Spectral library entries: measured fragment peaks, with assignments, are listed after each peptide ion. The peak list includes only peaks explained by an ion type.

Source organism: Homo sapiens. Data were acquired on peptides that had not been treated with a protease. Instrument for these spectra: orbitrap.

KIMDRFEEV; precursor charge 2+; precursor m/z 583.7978
<peaks>
84.045: 20 E-18 immonium
84.082: 89 K-17 immonium
86.097: 100 L/I immonium
101.108: 8 a1
102.055: 27 E immonium
118.087: 31 y1
120.081: 16 F immonium
229.118: 77 y2-18
242.185: 9 b2
247.128: 8 y2
575.290: 14 p-17^2
794.360: 13 y6
925.408: 88 y7
1038.496: 79 y8
</peaks>
ID confidence: 99%